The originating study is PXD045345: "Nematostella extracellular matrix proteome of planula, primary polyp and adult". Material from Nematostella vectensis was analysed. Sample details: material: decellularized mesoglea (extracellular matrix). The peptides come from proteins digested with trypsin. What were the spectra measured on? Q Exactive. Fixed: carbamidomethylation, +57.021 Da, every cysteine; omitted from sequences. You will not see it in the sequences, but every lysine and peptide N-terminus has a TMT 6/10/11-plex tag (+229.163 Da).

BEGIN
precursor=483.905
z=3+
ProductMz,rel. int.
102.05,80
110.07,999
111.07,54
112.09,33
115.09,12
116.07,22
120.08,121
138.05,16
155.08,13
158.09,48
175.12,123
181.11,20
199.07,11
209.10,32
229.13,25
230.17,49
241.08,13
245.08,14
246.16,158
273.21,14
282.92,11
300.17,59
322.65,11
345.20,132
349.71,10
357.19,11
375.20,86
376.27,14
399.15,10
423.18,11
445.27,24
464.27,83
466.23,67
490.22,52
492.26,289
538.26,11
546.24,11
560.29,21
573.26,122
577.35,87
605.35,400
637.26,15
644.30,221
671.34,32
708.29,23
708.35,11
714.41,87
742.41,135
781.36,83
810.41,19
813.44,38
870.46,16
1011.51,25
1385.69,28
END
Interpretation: DFLHAM[Oxidation]DEAR [high]
Molecular formula: C59[13C]4H97N16[15N]O20S | Monoisotopic mass: 1448.6921 Da | From protein: Uncharacterized protein (NEMVEDRAFT_v1g244490, A7SDD9) | Position in protein: 131-140 | Measured neutral mass: 1448.693 Da
Marked peaks: 102.05 = imm(E) | 110.07 = imm(H) | 111.07 = imm(H) isotope | 112.09 = imm(R-NH3) | 120.08 = imm(F) | 158.09 = y1-NH3 | 175.12 = y1 | 181.11 = internal-HA-CO | 209.10 = internal-HA | 229.13 = y2-NH3 | 230.17 = tag ion | 245.08 = internal-DE | 246.16 = y2 | 345.20 = b1 | 357.19 = y3-H2O | 375.20 = y3 | 423.18 = y7²⁺ | 464.27 = a2 | 490.22 = y4 | 492.26 = b2 | 538.26 = b7²⁺ | 573.26 = y5-CH4SO | 577.35 = a3 | 605.35 = b3 | 637.26 = y5 | 644.30 = y6-CH4SO | 708.29 = y6 | 714.41 = a4 | 742.41 = b4 | 781.36 = y7-CH4SO | 813.44 = b5 | 1011.51 = b7-CH4SO